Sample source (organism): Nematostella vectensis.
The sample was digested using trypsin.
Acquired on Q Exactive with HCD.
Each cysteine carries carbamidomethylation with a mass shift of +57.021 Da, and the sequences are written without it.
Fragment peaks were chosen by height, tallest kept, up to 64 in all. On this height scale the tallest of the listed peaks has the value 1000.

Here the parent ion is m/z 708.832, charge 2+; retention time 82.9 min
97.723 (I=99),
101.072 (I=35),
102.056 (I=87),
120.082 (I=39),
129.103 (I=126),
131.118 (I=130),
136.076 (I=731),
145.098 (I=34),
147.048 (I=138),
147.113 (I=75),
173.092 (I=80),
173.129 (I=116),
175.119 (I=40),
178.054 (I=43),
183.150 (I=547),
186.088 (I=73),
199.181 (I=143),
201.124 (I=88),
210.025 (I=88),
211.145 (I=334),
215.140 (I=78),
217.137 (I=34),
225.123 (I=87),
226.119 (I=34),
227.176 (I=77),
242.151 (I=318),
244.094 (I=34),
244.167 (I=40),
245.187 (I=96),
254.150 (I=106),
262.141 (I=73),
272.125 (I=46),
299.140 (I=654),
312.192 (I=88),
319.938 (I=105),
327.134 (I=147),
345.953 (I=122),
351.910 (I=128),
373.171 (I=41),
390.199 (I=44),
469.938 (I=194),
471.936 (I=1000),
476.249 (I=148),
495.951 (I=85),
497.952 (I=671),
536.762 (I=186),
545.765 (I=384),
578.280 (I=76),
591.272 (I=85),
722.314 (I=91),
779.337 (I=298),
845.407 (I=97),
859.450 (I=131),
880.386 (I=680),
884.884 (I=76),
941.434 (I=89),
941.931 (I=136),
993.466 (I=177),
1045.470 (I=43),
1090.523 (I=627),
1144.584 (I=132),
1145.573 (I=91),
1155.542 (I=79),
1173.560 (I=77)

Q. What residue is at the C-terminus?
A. Arginine, R.

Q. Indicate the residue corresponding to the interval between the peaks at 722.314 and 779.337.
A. The gap amounts to 57.023; the matching residue is glycine (G) at residue mass 57.021.

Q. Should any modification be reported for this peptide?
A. None.

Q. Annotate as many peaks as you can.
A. y1 +R at 175.119, y4 +EAT at 476.249, y5 +D at 591.272, y6 +M at 722.314, y7 +G at 779.337, y8 +T at 880.386, y9 +L at 993.466, y10 +P at 1090.523, y10^2 at 545.765, b2 +YY at 327.134, y10-H2O^2 at 536.762, a2 at 299.140, internal PLT at 312.192, immonium E at 102.056, immonium Y at 136.076

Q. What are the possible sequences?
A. YYPLTGMDEATR, confident, 99%

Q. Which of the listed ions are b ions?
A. b2.

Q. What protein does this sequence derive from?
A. Two-domain arginine kinase (I0FXI7), residues 523 to 534; it is shared, with other genes numbering 1.

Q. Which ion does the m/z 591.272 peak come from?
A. The signal at m/z 591.272 is annotated y5: the last 5 residues (DEATR), charge 1+.